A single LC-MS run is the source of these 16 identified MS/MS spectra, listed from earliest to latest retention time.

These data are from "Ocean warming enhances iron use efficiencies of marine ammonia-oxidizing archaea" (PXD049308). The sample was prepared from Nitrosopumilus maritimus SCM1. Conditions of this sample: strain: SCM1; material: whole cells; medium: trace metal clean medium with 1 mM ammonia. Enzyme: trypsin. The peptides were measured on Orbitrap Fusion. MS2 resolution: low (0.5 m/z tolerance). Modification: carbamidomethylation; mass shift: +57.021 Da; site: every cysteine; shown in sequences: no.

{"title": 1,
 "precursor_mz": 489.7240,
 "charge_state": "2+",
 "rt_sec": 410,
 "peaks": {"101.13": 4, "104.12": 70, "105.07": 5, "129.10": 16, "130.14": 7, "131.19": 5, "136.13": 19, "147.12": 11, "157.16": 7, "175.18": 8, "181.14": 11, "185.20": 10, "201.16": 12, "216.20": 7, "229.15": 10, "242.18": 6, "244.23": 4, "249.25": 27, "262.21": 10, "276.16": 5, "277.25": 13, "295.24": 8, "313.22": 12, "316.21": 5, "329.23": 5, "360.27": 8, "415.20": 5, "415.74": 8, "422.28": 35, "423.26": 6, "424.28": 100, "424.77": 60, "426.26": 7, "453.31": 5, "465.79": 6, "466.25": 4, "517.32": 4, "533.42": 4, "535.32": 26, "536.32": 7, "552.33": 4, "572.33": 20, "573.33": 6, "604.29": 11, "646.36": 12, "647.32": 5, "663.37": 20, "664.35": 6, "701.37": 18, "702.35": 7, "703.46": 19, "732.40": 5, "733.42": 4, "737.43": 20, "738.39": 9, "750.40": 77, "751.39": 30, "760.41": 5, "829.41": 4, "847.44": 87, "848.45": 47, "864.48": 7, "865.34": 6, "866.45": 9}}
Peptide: MPSQICDK (confidence 99%)
Mass error: +2.5 ppm | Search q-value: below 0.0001 | Protein: Peptidase (Nmar_0333, A9A445)
Fragment annotation:
147.12 → y1
262.21 → y2
422.28 → y3
535.32 → y4
663.37 → y5
750.40 → y6
847.44 → y7
424.28 → y7^2+
229.15 → b2
316.21 → b3
129.10 → y1-H2O
244.23 → y2-H2O
517.32 → y4-H2O
646.36 → y5-NH3
732.40 → y6-H2O
829.41 → y7-H2O
426.26 → b4-H2O
201.16 → a2
423.26 → y3 M+1
536.32 → y4 M+1
647.32 → y5-NH3 M+1
664.35 → y5 M+1
751.39 → y6 M+1
848.45 → y7 M+1

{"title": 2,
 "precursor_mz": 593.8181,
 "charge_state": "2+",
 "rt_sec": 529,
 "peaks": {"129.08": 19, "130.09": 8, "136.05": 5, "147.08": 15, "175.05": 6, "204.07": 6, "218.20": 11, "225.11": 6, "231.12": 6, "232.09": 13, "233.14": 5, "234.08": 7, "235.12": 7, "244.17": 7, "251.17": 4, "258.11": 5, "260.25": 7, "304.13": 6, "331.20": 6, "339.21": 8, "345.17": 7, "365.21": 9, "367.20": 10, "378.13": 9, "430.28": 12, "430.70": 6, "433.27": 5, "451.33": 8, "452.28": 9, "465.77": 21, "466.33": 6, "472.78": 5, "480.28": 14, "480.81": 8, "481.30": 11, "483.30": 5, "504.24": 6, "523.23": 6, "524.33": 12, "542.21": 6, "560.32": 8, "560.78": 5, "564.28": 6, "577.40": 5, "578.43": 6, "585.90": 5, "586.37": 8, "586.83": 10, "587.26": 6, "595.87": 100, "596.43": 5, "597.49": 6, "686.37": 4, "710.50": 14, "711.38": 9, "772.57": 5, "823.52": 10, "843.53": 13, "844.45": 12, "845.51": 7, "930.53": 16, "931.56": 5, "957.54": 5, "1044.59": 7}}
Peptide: CAIASSHVTIK (confidence 90%)
Mass error: +3.4 ppm | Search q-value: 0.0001 | Protein: Proteinase inhibitor I1 Kazal (Nmar_1015, A9A3H9)
Fragment annotation:
147.08 → y1
260.25 → y2
597.49 → y5
232.09 → b2
345.17 → b3
129.08 → y1-H2O
204.07 → a2

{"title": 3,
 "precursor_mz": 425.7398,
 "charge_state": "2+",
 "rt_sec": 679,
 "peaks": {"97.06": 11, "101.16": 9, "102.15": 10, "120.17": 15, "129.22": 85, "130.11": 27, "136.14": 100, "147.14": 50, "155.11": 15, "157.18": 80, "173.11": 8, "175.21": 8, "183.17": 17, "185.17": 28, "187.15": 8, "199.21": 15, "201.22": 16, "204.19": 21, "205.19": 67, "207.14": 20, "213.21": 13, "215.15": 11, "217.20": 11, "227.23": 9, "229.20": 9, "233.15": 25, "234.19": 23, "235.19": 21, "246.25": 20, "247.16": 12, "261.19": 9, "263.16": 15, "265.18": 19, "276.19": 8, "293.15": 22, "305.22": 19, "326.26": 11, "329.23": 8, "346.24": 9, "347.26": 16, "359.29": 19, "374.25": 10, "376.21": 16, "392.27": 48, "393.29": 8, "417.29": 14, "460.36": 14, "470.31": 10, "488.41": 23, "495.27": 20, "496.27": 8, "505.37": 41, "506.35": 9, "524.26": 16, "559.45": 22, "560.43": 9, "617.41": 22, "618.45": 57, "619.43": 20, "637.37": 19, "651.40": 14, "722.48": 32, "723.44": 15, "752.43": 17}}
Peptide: TMIISTGK (confidence 99%)
Mass error: +2.4 ppm | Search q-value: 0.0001 | Protein: Uncharacterized protein (Nmar_0290, A9A402)
Fragment annotation:
147.14 → y1
204.19 → y2
305.22 → y3
392.27 → y4
505.37 → y5
618.45 → y6
233.15 → b2
346.24 → b3
129.22 → y1-H2O
187.15 → y2-NH3
374.25 → y4-H2O
215.15 → b2-H2O
205.19 → a2
393.29 → y4 M+1
506.35 → y5 M+1
619.43 → y6 M+1

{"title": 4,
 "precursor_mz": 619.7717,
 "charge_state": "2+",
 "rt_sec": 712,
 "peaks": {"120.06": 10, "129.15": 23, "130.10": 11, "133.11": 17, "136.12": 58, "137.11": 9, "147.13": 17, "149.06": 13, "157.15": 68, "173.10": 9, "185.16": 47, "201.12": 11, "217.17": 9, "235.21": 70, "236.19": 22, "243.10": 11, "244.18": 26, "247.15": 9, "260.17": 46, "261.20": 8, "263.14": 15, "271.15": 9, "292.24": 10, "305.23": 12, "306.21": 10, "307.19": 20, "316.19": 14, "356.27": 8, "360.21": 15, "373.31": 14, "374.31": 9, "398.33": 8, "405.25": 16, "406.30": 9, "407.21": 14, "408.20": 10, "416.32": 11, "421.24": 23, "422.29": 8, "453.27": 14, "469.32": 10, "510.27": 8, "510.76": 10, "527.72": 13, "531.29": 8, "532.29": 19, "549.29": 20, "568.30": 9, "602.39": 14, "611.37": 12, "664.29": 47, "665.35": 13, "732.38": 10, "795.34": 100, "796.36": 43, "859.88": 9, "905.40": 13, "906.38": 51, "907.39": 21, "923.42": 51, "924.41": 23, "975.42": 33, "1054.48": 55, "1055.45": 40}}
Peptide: ALMQMDQNCK (confidence 99%)
Mass error: +2.8 ppm | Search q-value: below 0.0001 | Protein: Uncharacterized protein (Nmar_1061, A9A4H9)
Fragment annotation:
147.13 → y1
307.19 → y2
421.24 → y3
549.29 → y4
664.29 → y5
795.34 → y6
398.33 → y6^2+
923.42 → y7
1054.48 → y8
527.72 → y8^2+
185.16 → b2
316.19 → b3
129.15 → y1-H2O
531.29 → y4-H2O
532.29 → y4-NH3
905.40 → y7-H2O
906.38 → y7-NH3
157.15 → a2
416.32 → a4
422.29 → y3 M+1
665.35 → y5 M+1
796.36 → y6 M+1
907.39 → y7-NH3 M+1
924.41 → y7 M+1
1055.45 → y8 M+1

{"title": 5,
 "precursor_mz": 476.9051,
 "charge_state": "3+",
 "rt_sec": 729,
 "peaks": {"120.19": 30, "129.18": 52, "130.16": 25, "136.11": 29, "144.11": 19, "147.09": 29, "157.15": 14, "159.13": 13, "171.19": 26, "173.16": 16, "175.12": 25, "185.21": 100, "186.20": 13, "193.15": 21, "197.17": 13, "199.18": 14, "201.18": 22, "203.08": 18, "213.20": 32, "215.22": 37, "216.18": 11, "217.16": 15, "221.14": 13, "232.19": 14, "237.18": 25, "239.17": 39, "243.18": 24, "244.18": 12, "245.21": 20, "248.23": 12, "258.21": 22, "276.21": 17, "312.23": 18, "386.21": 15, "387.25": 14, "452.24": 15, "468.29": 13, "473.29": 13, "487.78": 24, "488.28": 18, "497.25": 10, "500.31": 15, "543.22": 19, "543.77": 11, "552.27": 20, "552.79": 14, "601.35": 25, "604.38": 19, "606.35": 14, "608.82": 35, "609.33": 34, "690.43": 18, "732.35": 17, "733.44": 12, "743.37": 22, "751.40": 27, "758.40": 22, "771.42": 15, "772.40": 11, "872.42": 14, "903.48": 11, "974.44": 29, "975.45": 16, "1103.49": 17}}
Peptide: LVIEACHQAMEK (confidence 99%)
Mass error: +2.4 ppm | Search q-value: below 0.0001 | Protein: methionine synthase (Nmar_1268, A9A1I5)
Fragment annotation:
147.09 → y1
276.21 → y2
606.35 → y5
743.37 → y6
903.48 → y7
452.24 → y7^2+
974.44 → y8
487.78 → y8^2+
1103.49 → y9
552.27 → y9^2+
608.82 → y10^2+
213.20 → b2
129.18 → y1-H2O
258.21 → y2-H2O
185.21 → a2
975.45 → y8 M+1

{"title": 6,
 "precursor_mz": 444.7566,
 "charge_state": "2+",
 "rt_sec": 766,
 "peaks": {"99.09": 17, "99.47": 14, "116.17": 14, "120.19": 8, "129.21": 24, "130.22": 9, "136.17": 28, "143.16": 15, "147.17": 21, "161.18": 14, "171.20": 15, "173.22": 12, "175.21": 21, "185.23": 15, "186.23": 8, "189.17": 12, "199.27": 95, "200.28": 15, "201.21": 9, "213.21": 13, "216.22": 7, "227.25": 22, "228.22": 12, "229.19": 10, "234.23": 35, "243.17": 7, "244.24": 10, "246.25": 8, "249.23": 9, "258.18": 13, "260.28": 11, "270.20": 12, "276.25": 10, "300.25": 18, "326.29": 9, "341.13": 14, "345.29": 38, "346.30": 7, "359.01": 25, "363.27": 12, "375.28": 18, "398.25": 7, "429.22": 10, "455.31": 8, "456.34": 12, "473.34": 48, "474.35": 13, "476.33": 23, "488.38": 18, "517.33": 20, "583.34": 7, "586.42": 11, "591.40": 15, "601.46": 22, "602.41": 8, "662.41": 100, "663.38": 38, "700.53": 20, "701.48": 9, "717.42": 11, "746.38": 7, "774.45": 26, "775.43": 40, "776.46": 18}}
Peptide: IIADLESK (confidence 99%)
Mass error: +2.5 ppm | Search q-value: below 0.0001 | Protein: Valine--tRNA ligase (Nmar_1477, A9A4R9)
Fragment annotation:
147.17 → y1
234.23 → y2
363.27 → y3
476.33 → y4
591.40 → y5
662.41 → y6
775.43 → y7
227.25 → b2
216.22 → y2-H2O
199.27 → a2
270.20 → a3
663.38 → y6 M+1
776.46 → y7 M+1

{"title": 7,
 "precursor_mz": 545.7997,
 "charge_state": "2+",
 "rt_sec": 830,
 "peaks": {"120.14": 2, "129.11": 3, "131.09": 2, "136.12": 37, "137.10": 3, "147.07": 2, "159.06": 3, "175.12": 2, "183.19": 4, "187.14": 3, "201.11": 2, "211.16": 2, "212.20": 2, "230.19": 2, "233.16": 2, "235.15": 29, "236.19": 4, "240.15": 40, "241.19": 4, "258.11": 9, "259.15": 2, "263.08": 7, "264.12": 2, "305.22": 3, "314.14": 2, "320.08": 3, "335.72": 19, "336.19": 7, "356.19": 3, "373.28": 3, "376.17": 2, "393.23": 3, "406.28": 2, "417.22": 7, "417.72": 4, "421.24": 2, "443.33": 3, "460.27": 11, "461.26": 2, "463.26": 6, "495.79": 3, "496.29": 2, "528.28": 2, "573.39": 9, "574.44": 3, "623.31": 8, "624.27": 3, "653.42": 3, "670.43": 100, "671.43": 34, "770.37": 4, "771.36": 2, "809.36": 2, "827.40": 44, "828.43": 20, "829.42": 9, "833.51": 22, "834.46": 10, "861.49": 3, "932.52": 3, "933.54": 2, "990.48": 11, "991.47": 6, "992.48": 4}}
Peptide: GTVYPISPTR (confidence 99%)
Mass error: +2.7 ppm | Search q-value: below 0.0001 | Protein: 4-hydroxybutyrate--CoA ligase [ADP-forming] (Nmar_0206, A9A1Y1)
Fragment annotation:
175.12 → y1
373.28 → y3
460.27 → y4
573.39 → y5
670.43 → y6
335.72 → y6^2+
833.51 → y7
417.22 → y7^2+
932.52 → y8
159.06 → b2
258.11 → b3
421.24 → b4
356.19 → y3-NH3
443.33 → y4-NH3
653.42 → y6-NH3
240.15 → b3-H2O
131.09 → a2
230.19 → a3
393.23 → a4
136.12 → imm Y
461.26 → y4 M+1
574.44 → y5 M+1
671.43 → y6 M+1
834.46 → y7 M+1
933.54 → y8 M+1

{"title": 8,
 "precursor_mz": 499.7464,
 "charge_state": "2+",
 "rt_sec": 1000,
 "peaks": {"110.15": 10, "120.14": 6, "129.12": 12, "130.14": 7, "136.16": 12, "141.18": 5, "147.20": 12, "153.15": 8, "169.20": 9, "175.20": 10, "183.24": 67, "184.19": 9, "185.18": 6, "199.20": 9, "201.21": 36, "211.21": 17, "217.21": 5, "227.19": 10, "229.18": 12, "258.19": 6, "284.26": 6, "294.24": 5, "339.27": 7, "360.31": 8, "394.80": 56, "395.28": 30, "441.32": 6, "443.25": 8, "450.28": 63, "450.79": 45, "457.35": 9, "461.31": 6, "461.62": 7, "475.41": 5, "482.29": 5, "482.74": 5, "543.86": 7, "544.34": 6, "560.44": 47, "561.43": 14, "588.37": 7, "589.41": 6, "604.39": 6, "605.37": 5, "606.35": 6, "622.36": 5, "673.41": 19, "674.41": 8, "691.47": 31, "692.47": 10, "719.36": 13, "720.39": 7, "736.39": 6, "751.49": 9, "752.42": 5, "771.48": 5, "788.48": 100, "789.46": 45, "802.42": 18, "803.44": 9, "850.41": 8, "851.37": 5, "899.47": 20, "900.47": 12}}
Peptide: VPETDYFK (confidence 90%)
Mass error: +2.6 ppm | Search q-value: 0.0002 | Protein: 3-isopropylmalate dehydratase large subunit (leuC, A9A5B7)
Fragment annotation:
147.20 → y1
294.24 → y2
457.35 → y3
673.41 → y5
802.42 → y6
899.47 → y7
450.28 → y7^2+
129.12 → y1-H2O
169.20 → a2
120.14 → imm F
136.16 → imm Y
674.41 → y5 M+1
803.44 → y6 M+1
900.47 → y7 M+1

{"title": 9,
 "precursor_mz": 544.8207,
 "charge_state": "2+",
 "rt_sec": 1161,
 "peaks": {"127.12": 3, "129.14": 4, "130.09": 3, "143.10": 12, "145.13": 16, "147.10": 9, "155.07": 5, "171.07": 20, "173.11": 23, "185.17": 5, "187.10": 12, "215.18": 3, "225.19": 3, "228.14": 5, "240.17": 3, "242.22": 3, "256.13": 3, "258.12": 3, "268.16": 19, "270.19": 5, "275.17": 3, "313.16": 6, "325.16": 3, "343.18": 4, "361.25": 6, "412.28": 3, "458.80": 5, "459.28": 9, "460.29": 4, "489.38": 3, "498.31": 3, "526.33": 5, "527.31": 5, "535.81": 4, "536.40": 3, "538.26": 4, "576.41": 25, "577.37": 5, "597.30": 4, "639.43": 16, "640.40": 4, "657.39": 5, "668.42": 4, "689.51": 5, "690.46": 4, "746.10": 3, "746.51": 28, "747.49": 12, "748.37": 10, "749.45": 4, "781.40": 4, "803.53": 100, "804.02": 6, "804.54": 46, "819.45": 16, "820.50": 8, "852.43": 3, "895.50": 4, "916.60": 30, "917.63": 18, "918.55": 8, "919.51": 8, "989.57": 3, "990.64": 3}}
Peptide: ATLGGLSQTIK (confidence 99%)
Mass error: +2.9 ppm | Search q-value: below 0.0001 | Protein: Galactose-1-phosphate uridylyltransferase (Nmar_0538, A9A221)
Fragment annotation:
147.10 → y1
361.25 → y3
489.38 → y4
576.41 → y5
689.51 → y6
746.51 → y7
803.53 → y8
916.60 → y9
458.80 → y9^2+
173.11 → b2
129.14 → y1-H2O
242.22 → y2-H2O
155.07 → b2-H2O
268.16 → b3-H2O
325.16 → b4-H2O
145.13 → a2
577.37 → y5 M+1
747.49 → y7 M+1
917.63 → y9 M+1

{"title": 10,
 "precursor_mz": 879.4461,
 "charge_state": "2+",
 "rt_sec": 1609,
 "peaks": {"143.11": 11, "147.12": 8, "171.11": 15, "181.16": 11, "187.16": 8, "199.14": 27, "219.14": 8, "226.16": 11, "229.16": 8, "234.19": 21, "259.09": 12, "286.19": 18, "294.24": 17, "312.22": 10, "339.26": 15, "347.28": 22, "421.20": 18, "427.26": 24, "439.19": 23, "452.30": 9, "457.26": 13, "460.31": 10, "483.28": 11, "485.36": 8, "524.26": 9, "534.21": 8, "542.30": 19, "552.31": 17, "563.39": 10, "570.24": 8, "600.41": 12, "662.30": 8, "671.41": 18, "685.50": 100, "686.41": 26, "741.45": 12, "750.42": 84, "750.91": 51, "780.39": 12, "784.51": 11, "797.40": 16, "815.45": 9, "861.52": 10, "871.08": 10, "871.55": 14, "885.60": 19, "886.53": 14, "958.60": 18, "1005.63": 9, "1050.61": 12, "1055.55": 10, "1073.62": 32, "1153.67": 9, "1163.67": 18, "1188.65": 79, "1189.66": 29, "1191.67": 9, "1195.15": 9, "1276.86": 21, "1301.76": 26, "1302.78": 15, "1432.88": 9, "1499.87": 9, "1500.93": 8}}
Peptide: EEPTIDDSSVPQIISK (confidence 99%)
Mass error: +2.6 ppm | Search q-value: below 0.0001 | Protein: DNA polymerase II large subunit (polC, A9A3Z0)
Fragment annotation:
147.12 → y1
234.19 → y2
347.28 → y3
460.31 → y4
685.50 → y6
784.51 → y7
871.55 → y8
958.60 → y9
1073.62 → y10
1188.65 → y11
1301.76 → y12
1499.87 → y14
750.42 → y14^2+
259.09 → b2
457.26 → b4
570.24 → b5
439.19 → b4-H2O
552.31 → b5-H2O
542.30 → a5
1055.55 → b10-H2O or y10-H2O
686.41 → y6 M+1
1189.66 → y11 M+1
1302.78 → y12 M+1
1500.93 → y14 M+1

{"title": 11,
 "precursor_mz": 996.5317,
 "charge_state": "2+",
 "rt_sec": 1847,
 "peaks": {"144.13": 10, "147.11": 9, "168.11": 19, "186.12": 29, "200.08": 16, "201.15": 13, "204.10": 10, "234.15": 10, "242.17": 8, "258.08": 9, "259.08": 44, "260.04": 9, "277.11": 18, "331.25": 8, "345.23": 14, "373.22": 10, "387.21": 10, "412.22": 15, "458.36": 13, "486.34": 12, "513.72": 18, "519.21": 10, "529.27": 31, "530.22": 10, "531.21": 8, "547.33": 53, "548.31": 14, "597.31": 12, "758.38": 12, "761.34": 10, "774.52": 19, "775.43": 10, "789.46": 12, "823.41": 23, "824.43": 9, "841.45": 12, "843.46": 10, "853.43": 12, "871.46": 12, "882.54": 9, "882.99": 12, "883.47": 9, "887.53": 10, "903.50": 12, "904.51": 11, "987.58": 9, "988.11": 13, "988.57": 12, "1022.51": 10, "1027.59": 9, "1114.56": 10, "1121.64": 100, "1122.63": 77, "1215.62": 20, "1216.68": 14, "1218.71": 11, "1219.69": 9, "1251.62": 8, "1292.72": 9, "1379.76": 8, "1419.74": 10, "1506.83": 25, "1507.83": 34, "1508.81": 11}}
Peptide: VESGLGASGIPHIGSLGDAVR (confidence 90%)
Mass error: +2.6 ppm | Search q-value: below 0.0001 | Protein: Lysine--tRNA ligase (lysS, A9A261)
Fragment annotation:
345.23 → y3
774.52 → y8
887.53 → y9
1121.64 → y11
1506.83 → y16
882.54 → y19^2+
373.22 → b4
486.34 → b5
758.38 → b9
871.46 → b10
1218.71 → b13
853.43 → b10-H2O
458.36 → a5
843.46 → a10
987.58 → precursor-H2O^2+
775.43 → y8 M+1
1122.63 → y11 M+1
1219.69 → b13 M+1

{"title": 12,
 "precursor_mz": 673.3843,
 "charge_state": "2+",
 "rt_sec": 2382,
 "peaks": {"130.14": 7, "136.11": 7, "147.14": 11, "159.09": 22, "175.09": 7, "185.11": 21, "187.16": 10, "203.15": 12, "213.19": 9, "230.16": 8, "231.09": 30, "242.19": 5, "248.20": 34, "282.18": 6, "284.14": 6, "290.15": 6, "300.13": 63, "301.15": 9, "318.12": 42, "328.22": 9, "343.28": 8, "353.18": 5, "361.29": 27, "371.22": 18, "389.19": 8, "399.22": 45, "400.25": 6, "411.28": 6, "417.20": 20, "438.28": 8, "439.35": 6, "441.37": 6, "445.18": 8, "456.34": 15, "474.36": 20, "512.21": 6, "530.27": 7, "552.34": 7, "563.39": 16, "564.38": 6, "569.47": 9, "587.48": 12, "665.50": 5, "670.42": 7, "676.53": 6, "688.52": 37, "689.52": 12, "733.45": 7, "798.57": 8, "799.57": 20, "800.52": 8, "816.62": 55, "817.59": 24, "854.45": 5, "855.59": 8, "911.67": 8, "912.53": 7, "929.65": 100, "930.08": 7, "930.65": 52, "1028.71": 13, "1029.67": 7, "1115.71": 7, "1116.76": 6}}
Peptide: DDSVLQTLIITK (confidence 99%)
Mass error: +3.0 ppm | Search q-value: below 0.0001 | Protein: Extracellular protein (Nmar_1049, A9A3L3)
Fragment annotation:
147.14 → y1
248.20 → y2
361.29 → y3
474.36 → y4
587.48 → y5
688.52 → y6
816.62 → y7
929.65 → y8
1028.71 → y9
1115.71 → y10
231.09 → b2
318.12 → b3
417.20 → b4
530.27 → b5
130.14 → y1-NH3
230.16 → y2-H2O
343.28 → y3-H2O
569.47 → y5-H2O
670.42 → y6-H2O
798.57 → y7-H2O
799.57 → y7-NH3
911.67 → y8-H2O
213.19 → b2-H2O
300.13 → b3-H2O
399.22 → b4-H2O
512.21 → b5-H2O
854.45 → b8-H2O
855.59 → b8-NH3
203.15 → a2
290.15 → a3
389.19 → a4
456.34 → y4-H2O or y8-H2O^2+
400.25 → b4-H2O M+1
689.52 → y6 M+1
800.52 → y7-NH3 M+1
817.59 → y7 M+1
1029.67 → y9 M+1
1116.76 → y10 M+1

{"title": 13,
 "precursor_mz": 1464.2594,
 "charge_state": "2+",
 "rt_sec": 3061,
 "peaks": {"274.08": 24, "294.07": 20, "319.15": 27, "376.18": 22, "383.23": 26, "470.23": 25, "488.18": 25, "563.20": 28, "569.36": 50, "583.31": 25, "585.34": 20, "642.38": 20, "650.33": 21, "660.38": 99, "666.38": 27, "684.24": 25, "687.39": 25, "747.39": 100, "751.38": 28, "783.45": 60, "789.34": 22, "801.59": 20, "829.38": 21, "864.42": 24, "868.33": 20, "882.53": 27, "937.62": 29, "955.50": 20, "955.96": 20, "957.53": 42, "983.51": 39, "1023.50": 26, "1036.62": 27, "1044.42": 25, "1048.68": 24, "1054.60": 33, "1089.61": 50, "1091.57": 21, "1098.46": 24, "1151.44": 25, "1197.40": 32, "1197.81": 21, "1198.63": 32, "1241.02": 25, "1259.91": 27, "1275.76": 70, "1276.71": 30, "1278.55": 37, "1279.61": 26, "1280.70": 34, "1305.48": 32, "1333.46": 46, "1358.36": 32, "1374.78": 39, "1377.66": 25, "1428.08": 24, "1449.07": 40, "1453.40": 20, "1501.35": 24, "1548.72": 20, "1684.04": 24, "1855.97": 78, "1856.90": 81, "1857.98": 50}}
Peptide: VSADITLTVTAPNGNVVSVDQVSPMLDGK (confidence 90%)
Mass error: +2.9 ppm | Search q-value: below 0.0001 | Protein: PEFG-CTERM sorting domain-containing protein (Nmar_0344, A9A456)
Fragment annotation:
319.15 → y3
563.20 → y5
660.38 → y6
747.39 → y7
1089.61 → y10
1275.76 → y12
1374.78 → y13
1855.97 → y18
1278.55 → y25^2+
801.59 → b8
642.38 → y6-H2O
829.38 → y8-NH3
957.53 → y9-NH3
569.36 → b6-H2O
783.45 → b8-H2O
882.53 → b9-H2O
983.51 → b10-H2O
1054.60 → b11-H2O
1276.71 → y12 M+1
1856.90 → y18 M+1

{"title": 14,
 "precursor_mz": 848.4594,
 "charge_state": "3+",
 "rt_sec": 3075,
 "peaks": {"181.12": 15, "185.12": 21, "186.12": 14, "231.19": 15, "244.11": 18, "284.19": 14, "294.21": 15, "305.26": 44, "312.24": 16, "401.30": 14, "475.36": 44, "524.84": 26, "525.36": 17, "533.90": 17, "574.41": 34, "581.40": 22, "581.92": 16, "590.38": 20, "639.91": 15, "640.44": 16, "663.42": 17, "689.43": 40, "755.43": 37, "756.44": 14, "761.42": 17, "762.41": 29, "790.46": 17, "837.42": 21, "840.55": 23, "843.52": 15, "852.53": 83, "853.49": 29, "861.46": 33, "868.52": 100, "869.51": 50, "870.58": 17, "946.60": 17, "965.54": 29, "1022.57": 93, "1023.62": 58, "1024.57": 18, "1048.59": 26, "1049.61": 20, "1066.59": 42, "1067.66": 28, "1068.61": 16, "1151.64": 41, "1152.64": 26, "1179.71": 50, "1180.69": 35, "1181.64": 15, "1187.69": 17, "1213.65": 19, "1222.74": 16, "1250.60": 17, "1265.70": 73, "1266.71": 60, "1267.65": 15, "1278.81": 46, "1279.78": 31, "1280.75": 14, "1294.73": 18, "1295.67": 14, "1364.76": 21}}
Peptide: MLRPQEIPTLVNEGLYDVGITGK (confidence 99%)
Mass error: +3.9 ppm | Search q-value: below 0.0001 | Protein: ATP phosphoribosyltransferase (Nmar_1559, A9A5X7)
Fragment annotation:
305.26 → y3
475.36 → y5
574.41 → y6
689.43 → y7
852.53 → y8
1022.57 → y10
1151.64 → y11
1265.70 → y12
1364.76 → y13
401.30 → b3
755.43 → b6
868.52 → b7
1066.59 → b9
533.90 → b9^2+
1179.71 → b10
590.38 → b10^2+
1278.81 → b11
639.91 → b11^2+
761.42 → b13^2+
1048.59 → b9-H2O
840.55 → a7
965.54 → y9 or b8
756.44 → b6 M+1
853.49 → y8 M+1
869.51 → b7 M+1
1067.66 → b9 M+1
1152.64 → y11 M+1
1180.69 → b10 M+1
1266.71 → y12 M+1
1279.78 → b11 M+1

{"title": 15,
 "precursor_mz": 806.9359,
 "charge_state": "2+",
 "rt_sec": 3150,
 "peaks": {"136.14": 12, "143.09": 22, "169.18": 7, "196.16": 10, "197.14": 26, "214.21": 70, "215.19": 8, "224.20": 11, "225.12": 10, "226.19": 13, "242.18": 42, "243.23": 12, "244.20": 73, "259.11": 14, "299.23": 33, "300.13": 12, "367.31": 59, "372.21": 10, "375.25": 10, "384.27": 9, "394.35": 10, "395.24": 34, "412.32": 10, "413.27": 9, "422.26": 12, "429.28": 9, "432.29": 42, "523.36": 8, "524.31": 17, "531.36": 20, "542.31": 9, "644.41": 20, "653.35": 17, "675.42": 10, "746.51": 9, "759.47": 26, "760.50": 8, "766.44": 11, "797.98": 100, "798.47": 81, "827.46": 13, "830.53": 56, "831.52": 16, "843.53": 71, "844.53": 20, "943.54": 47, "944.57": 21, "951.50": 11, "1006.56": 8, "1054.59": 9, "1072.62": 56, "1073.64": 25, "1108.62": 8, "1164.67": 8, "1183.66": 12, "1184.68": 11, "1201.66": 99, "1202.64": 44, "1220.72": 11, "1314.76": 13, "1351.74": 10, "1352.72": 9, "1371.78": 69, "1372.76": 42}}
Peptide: QLGIEELADLVGMPK (confidence 99%)
Mass error: +1.9 ppm | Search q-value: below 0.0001 | Protein: Uncharacterized protein (Nmar_1403, A9A3N7)
Fragment annotation:
244.20 → y2
375.25 → y3
432.29 → y4
531.36 → y5
644.41 → y6
759.47 → y7
830.53 → y8
943.54 → y9
1072.62 → y10
1201.66 → y11
1314.76 → y12
1371.78 → y13
242.18 → b2
299.23 → b3
412.32 → b4
226.19 → y2-H2O
1183.66 → y11-H2O
224.20 → b2-H2O
394.35 → b4-H2O
395.24 → b4-NH3
523.36 → b5-H2O
524.31 → b5-NH3
653.35 → b6-NH3
766.44 → b7-NH3
951.50 → b9-H2O
1164.67 → b11-NH3
1220.72 → b12-H2O
1351.74 → b13-H2O
214.21 → a2
384.27 → a4
1054.59 → y10-H2O or a10
797.98 → precursor-H2O^2+
760.50 → y7 M+1
831.52 → y8 M+1
944.57 → y9 M+1
1073.64 → y10 M+1
1202.64 → y11 M+1
1372.76 → y13 M+1

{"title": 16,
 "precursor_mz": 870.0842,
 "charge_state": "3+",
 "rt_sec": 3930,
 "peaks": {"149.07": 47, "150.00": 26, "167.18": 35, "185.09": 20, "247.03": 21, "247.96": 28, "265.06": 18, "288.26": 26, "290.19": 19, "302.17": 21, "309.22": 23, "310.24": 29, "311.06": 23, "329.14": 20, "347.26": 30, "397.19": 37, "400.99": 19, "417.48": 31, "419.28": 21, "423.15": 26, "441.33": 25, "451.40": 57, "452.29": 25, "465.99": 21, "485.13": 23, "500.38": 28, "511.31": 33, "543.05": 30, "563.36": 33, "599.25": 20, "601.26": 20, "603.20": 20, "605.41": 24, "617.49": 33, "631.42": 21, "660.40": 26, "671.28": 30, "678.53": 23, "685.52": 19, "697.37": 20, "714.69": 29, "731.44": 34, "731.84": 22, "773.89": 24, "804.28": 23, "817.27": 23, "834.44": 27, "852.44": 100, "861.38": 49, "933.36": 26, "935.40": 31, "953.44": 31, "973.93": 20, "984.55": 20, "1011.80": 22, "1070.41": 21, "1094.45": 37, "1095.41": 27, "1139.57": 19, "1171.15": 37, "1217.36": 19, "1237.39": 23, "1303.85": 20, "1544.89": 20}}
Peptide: QPTIAAVNGFALGGGCELAMSCDIR (confidence 90%)
Mass error: +2.5 ppm | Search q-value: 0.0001 | Protein: Enoyl-CoA hydratase/isomerase (Nmar_1308, A9A2G5)
Fragment annotation:
288.26 → y2
563.36 → y4
1094.45 → y9
511.31 → b5
1070.41 → b11
309.22 → b3-H2O
310.24 → b3-NH3
423.15 → b4-NH3
834.44 → b9-H2O or y7-H2O
852.44 → y7 or b9
1095.41 → y9 M+1